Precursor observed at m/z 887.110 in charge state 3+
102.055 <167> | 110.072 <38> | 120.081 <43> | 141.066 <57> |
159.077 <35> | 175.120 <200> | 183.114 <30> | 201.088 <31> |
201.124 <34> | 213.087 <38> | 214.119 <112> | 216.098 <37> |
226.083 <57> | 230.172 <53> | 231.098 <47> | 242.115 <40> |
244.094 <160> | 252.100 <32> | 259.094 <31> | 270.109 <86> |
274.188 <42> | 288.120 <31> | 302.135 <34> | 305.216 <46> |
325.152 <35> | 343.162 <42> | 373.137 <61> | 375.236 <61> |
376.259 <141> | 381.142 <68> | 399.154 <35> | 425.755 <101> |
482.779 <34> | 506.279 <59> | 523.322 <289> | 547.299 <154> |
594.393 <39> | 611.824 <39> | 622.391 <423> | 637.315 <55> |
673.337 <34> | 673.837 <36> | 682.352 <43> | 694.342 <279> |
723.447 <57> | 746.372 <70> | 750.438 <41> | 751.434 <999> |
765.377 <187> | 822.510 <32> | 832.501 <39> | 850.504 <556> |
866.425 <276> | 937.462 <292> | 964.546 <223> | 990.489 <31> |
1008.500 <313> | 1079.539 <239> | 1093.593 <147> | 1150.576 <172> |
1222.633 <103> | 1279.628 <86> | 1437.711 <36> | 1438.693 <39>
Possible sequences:
1) [TMTpro]-AFVEVNEEGTEAAAATAGMMTVR, confident, 99%
PTMs: a TMTpro tag on the N-terminus
Formula: C106[13C]7H184N28[15N]2O39S2
Theoretical neutral mass: 2658.2954 Da
Explained intensity: 84%
Cleavages seen: 19 of 22
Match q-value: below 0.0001
Observed mass: 2658.308 Da
Fragment assignments: y1 at 175.120, y2 at 274.188, y3 at 375.236, y4 at 506.279, y5 at 637.315, y6 at 694.342, y7 at 765.377, y8 at 866.425, y9 at 937.462, y10 at 1008.500, y11 at 1079.539, y12 at 1150.576, b2 at 523.322, b3 at 622.391, b4 at 751.434, b5 at 850.504, b6 at 964.546, b7 at 1093.593, b8 at 1222.633, y10-18 at 990.489, a3 at 594.393, a5 at 822.510, int GT-18 at 141.066, int GT at 159.077, int TV-18 at 183.114, int EA at 201.088, int TV at 201.124, int TE-18 at 213.087, int VN at 214.119, int NE-28 at 216.098, int NE-18 at 226.083, int TE at 231.098, int NE at 244.094, int EE at 259.094, int EGT-18 at 270.109, int EGT at 288.120, int TEA at 302.135, int EVN-18 at 325.152, int EVN at 343.162, int NEE at 373.137, immonium E at 102.055, immonium F at 120.081, cleaved tag at 305.216

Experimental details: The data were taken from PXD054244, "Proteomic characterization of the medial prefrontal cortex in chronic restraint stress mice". In terms of species, the sample is from Mus musculus. The sample: material: medial prefrontal cortex. Proteins were subjected to digestion with trypsin. The instrument was Orbitrap Fusion Lumos.